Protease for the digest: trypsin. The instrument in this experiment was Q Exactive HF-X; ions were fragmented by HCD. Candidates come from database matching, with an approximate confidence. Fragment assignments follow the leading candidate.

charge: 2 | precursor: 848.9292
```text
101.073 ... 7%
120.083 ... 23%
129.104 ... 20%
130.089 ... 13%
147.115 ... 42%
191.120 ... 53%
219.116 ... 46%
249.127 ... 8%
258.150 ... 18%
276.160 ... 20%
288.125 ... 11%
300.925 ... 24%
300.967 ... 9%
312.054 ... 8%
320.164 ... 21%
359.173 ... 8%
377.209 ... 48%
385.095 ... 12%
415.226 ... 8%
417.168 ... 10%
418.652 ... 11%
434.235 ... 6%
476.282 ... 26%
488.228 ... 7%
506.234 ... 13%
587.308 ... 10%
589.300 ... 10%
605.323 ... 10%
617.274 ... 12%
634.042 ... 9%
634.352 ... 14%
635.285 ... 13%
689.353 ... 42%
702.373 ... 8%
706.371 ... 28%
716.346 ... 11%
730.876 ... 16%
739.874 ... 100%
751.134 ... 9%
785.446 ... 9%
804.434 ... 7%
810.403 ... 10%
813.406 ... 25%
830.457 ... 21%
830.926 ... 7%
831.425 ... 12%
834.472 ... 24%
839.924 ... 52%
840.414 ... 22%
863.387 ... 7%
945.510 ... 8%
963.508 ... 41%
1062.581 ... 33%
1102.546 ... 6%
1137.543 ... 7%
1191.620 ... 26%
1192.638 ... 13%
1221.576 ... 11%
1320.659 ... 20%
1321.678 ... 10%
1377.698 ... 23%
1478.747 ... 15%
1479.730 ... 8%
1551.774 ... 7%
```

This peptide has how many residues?
It contains 15 residues.

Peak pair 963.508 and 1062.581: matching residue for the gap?
The step is 99.073; valine (V) has residue mass 99.068 and matches it.

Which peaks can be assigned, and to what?
  147.115 y1 +K
  276.160 y2 +E
  377.209 y3 +T
  476.282 y4 +V
  605.323 y5 +E
  706.371 y6 +T
  834.472 y7 +K
  963.508 y8 +E
  1062.581 y9 +V
  1191.620 y10 +E
  1320.659 y11 +E
  1377.698 y12 +G
  689.353 y12 2+
  1478.747 y13 +T
  739.874 y13 2+
  813.406 y14 2+ +F
  219.116 b2 +AF
  320.164 b3 +T
  506.234 b5 +GE
  635.285 b6 +E
  863.387 b8 +VE
  1221.576 b11 +KTE
  129.104 y1-H2O
  130.089 y1-NH3
  258.150 y2-H2O
  587.308 y5-H2O
  945.510 y8-H2O
  730.876 y13-H2O 2+
  359.173 b4-H2O
  488.228 b5-H2O
  617.274 b6-H2O
  716.346 b7-H2O
  191.120 a2
  839.924 precursor-H2O 2+
  840.414 precursor-NH3 2+
  249.127 internal FT
  288.125 internal TGE
  417.168 internal TGEE
  120.083 F immonium

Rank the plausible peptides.
AFTGEEVEKTEVTEK [99%]

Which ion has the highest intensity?
It is y13 2+ at m/z 739.874: the last 13 residues (TGEEVEKTEVTEK), charge 2+.

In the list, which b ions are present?
b2, b3, b5, b6, b8 and b11.